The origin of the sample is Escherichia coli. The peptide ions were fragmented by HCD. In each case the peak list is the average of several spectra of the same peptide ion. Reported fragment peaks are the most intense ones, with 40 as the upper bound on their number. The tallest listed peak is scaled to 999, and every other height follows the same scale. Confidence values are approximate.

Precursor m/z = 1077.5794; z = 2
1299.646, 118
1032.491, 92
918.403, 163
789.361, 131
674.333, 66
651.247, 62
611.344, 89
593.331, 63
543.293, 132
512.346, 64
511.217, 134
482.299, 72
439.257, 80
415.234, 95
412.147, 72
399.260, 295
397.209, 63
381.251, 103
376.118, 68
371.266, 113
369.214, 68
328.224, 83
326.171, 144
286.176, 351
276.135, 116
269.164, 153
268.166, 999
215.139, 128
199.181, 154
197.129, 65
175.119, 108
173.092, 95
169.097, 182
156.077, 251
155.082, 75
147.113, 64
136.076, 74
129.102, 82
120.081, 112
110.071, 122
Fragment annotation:
- 156.077: y1 +H
- 269.164: y2 +L
- 1032.491: y8
- 1299.646: y11 +PAV
- 173.092: b2 +AT
- 286.176: b3 +L
- 399.260: b4 +L
- 512.346: b5 +I
- 155.082: b2-H2O
- 268.166: b3-H2O
- 381.251: b4-H2O
- 371.266: a4
- 169.097: internal PA
- 197.129: internal TL-H2O
- 215.139: internal TL
- 276.135: internal FQ
- 328.224: internal TLL
- 376.118: internal MDE
- 415.234: internal PAVF
- 543.293: internal PAVFQ
- 674.333: internal PAVFQM
- 110.071: immonium H
- 120.081: immonium F
Sequence: ATLLIETLPAVFQMDEILH 0.90
Modified residues: none
Molecular formula: C99H160N22O29S
Theoretical neutral mass: 2153.1442 Da
Matched intensity: 70%
Bond coverage: 8 of 18
From protein: Malate synthase A (aceB, P08997)
Taxon: Escherichia coli